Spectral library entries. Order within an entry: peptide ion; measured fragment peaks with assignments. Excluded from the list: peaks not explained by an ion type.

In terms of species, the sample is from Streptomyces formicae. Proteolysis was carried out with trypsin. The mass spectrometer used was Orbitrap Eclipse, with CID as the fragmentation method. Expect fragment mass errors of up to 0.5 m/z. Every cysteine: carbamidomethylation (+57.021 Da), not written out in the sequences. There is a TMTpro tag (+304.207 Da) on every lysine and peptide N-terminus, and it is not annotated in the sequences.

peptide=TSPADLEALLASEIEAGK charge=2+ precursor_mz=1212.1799
406.22 | 10 <b1>
451.28 | 8 <y1>
493.21 | 15 <b2>
508.33 | 24 <y2>
579.40 | 26 <y3>
661.38 | 9 <b4>
708.41 | 28 <y4>
776.37 | 82 <b5>
777.35 | 17 <b5+i>
821.48 | 27 <y5>
822.48 | 7 <y5+i>
889.52 | 23 <b6>
950.54 | 22 <y6>
951.40 | 7 <y6+i>
1018.52 | 40 <b7>
1037.55 | 83 <y7>
1038.58 | 19 <y7+i>
1089.58 | 78 <b8>
1090.54 | 32 <b8+i>
1108.59 | 100 <y8>
1109.58 | 28 <y8+i>
1174.63 | 15 <a9>
1184.63 | 10 <b9-18>
1221.63 | 36 <y9>
1222.55 | 11 <y9+i>
1315.72 | 81 <b10>
1316.66 | 33 <b10+i>
1334.77 | 28 <y10>
1335.69 | 14 <y10+i>
1386.76 | 56 <b11>
1387.77 | 30 <b11+i>
1405.77 | 42 <y11>
1406.75 | 18 <y11+i>
1455.73 | 9 <b12-18>
1473.81 | 15 <b12>
1474.74 | 7 <b12+i>
1534.75 | 22 <y12>
1535.82 | 9 <y12+i>
1584.78 | 15 <b13-18>
1585.59 | 7 <b13-18+i>
1602.76 | 20 <b13>
1603.77 | 10 <b13+i>
1647.89 | 78 <y13>
1648.89 | 44 <y13+i>
1715.88 | 23 <b14>
1716.88 | 13 <b14+i>
1762.86 | 10 <y14>
1844.85 | 34 <b15>
1845.88 | 20 <b15+i>
1915.93 | 23 <b16>
1916.91 | 16 <b16+i>
1930.99 | 26 <y16>
1932.02 | 17 <y16+i>
1972.91 | 8 <b17>
Probability: 0.99

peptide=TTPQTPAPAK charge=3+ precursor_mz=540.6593
310.13 | 89 <y3^2>
394.24 | 99 <y5^2>
417.17 | 31 <b5^2>
444.74 | 14 <y6^2>
451.36 | 40 <y1>
456.72 | 22 <b6-18^2>
465.77 | 15 <b6^2>
492.23 | 31 <b7-18^2>
501.27 | 100 <b7^2>
508.81 | 8 <y7^2>
534.92 | 16 <precursor-18^3>
576.42 | 10 <b9-18^2 or a3>
619.44 | 84 <y3>
620.38 | 27 <y3+i>
690.41 | 13 <y4>
732.34 | 27 <b4>
787.49 | 18 <y5>
833.43 | 55 <b5>
834.46 | 12 <b5+i>
1001.54 | 33 <b7>
1002.56 | 11 <b7+i>
Probability: 0.99

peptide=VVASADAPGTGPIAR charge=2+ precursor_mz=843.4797
376.31 | 21 <a1>
404.33 | 62 <b1>
503.40 | 39 <b2>
513.39 | 8 <y5>
574.39 | 29 <b3>
661.54 | 18 <b4>
671.47 | 30 <y7>
714.50 | 6 <b5-18>
732.47 | 15 <b5>
768.47 | 39 <y8>
769.47 | 5 <y8+i>
834.49 | 21 <precursor-18^2>
839.52 | 9 <y9>
847.53 | 26 <b6>
918.57 | 39 <b7>
919.53 | 6 <b7+i>
954.47 | 15 <y10>
998.55 | 5 <b8-17>
1025.52 | 12 <y11>
1112.62 | 35 <y12>
1113.52 | 6 <y12+i>
1173.64 | 5 <b10>
1183.63 | 55 <y13>
1184.62 | 11 <y13+i>
1230.68 | 5 <b11>
1282.73 | 100 <y14>
1283.73 | 21 <y14+i>
1511.87 | 6 <b14>
Probability: 0.99

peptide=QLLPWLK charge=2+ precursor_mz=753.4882
405.33 | 2 <a1>
433.25 | 13 <b1>
451.32 | 18 <y1>
546.37 | 20 <b2>
564.43 | 9 <y2>
631.51 | 5 <a3>
659.47 | 85 <b3>
660.41 | 7 <b3+i>
744.60 | 7 <precursor-18^2>
745.27 | 2 <precursor-17^2>
847.61 | 100 <y4>
848.62 | 10 <y4+i>
942.62 | 8 <b5>
960.68 | 15 <y5>
961.62 | 3 <y5+i>
1055.72 | 13 <b6>
1073.73 | 13 <y6>
1074.88 | 1 <y6+i>
Probability: 0.99

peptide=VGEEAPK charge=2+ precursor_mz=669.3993
376.28 | 14 <a1>
404.29 | 47 <b1>
451.30 | 34 <y1>
452.32 | 9 <y1+i>
461.15 | 10 <b2>
548.37 | 100 <y2>
549.36 | 7 <y2+i>
590.26 | 39 <b3>
619.43 | 47 <y3>
660.42 | 63 <precursor-18^2>
719.37 | 45 <b4>
748.49 | 21 <y4>
790.45 | 79 <b5>
877.42 | 8 <y5>
887.40 | 9 <b6>
934.51 | 70 <y6>
935.46 | 12 <y6+i>
Probability: 0.99

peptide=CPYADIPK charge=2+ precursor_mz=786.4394
437.11 | 7 <a1>
451.37 | 40 <y1>
465.28 | 49 <b1>
466.10 | 3 <b1+i>
548.37 | 100 <y2>
549.28 | 3 <y2+i>
661.46 | 56 <y3>
662.34 | 15 <y3+i>
697.49 | 25 <a3>
725.39 | 11 <b3>
776.39 | 7 <y4>
777.40 | 18 <precursor-18^2>
796.31 | 5 <b4>
847.52 | 8 <y5>
911.39 | 88 <b5>
1024.49 | 82 <b6>
1025.41 | 10 <b6+i>
1089.61 | 3 <y7-18>
1107.66 | 69 <y7>
1108.65 | 10 <y7+i>
1121.58 | 35 <b7>
1122.44 | 5 <b7+i>
Probability: 0.99